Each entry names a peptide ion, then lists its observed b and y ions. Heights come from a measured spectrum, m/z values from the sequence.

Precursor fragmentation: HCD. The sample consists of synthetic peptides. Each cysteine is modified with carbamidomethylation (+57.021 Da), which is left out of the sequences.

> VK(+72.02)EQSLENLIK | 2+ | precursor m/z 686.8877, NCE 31
- 147.113=539 (y1)
- 260.197=200 (y2)
- 300.192=1000 (b2)
- 373.281=95 (y3)
- 429.234=315 (b3)
- 443.729=23 (b7++)
- 487.324=177 (y4)
- 557.293=130 (b4)
- 613.835=13 (b10++)
- 616.366=192 (y5)
- 637.354=246 (y10++)
- 729.451=103 (y6)
- 757.409=81 (b6)
- 816.483=266 (y7)
- 944.541=266 (y8)
- 1000.495=16 (b8)
- 1073.584=644 (y9)
- 1226.663=4 (b10)
- 1273.700=23 (y10)

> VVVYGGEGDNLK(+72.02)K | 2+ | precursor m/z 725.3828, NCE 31
- 147.113=163 (y1)
- 199.144=1000 (b2)
- 298.213=299 (b3)
- 347.229=151 (y2)
- 460.313=65 (y3)
- 461.276=94 (b4)
- 466.738=30 (y8++)
- 574.356=82 (y4)
- 575.319=10 (b6)
- 576.780=38 (y10++)
- 689.383=43 (y5)
- 704.361=32 (b7)
- 746.404=205 (y6)
- 875.447=49 (y7)
- 932.468=191 (y8)
- 989.490=718 (y9)
- 1103.537=5 (b11)
- 1152.553=505 (y10)
- 1251.622=224 (y11)
- 1350.690=14 (y12)

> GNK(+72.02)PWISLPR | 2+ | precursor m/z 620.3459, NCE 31
- 172.072=105 (b2)
- 175.119=34 (y1)
- 272.172=133 (y2)
- 372.188=473 (b3)
- 385.256=38 (y3)
- 428.222=4 (b7++)
- 434.756=98 (y7++)
- 469.241=6 (b4)
- 472.288=209 (y4)
- 534.814=95 (y8++)
- 585.372=156 (y5)
- 655.320=9 (b5)
- 768.404=13 (b6)
- 771.451=101 (y6)
- 855.436=10 (b7)
- 868.504=1000 (y7)
- 1068.620=24 (y8)